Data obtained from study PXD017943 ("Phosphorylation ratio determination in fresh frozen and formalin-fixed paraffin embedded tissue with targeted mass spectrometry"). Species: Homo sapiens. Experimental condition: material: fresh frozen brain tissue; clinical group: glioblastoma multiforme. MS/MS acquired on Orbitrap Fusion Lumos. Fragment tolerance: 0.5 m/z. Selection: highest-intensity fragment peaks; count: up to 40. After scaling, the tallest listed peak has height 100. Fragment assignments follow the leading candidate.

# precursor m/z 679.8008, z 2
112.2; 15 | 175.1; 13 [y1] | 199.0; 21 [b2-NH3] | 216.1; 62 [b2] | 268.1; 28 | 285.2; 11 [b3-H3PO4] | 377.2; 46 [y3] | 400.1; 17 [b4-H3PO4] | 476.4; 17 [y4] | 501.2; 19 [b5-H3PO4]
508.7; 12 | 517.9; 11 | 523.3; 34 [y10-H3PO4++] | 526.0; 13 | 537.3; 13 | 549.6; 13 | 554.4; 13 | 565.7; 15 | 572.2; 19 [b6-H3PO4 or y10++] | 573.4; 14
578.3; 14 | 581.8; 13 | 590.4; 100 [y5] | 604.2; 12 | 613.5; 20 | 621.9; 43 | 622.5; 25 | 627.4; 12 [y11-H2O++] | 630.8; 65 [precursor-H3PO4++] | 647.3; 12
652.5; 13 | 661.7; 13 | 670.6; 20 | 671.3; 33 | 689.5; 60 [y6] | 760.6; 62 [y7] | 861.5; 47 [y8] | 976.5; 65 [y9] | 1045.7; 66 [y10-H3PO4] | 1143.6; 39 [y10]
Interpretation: SQS[Phospho]DTAVNVTTR
Confidence: confident
Modifications: phosphorylation on S3 | Elemental formula: C50H88N17O25P | Precursor error: -0.3 ppm | Intensity explained: 68% | Backbone bonds with an ion: 9 of 11